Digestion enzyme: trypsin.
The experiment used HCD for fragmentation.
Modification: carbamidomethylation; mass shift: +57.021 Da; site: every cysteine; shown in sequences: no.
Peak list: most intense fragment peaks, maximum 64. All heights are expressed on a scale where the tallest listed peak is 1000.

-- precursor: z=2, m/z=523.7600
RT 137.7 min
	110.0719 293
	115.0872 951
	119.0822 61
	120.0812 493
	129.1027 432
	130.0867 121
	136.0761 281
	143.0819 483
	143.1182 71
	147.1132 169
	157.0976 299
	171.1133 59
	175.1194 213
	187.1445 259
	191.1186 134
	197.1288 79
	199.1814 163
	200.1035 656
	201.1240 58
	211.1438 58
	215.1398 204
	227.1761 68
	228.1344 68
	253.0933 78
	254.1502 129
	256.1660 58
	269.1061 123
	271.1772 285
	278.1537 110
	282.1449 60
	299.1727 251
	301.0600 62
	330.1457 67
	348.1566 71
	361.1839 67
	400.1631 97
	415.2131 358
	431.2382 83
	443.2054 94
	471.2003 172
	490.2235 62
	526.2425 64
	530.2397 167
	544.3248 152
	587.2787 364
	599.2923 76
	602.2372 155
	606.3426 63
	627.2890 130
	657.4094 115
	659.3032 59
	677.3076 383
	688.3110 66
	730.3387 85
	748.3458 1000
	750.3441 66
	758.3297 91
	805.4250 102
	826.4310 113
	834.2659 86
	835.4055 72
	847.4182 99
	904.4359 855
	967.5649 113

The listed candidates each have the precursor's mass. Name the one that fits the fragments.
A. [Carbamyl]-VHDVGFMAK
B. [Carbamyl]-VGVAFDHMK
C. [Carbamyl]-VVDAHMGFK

The answer is B. The counts of b and y ions that match are 3 for A, 11 for B and 3 for C.

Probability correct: 99%
Peak identities: 110.0719 -> immonium H | 115.0872 -> a1 | 120.0812 -> immonium F | 129.1027 -> y1-18 | 130.0867 -> y1-17 | 143.0819 -> b1 | 143.1182 -> int VA-28 | 147.1132 -> y1 | 157.0976 -> int GV | 171.1133 -> int VA | 200.1035 -> b2 | 228.1344 -> int GVA | 253.0933 -> int DH | 269.1061 -> int HM | 271.1772 -> a3 | 278.1537 -> y2 | 299.1727 -> b3 | 400.1631 -> int FDH | 415.2131 -> y3 | 471.2003 -> int AFDH | 530.2397 -> y4 | 659.3032 -> y5-18 | 677.3076 -> y5 | 730.3387 -> y6-18 | 748.3458 -> y6 | 847.4182 -> y7 | 904.4359 -> y8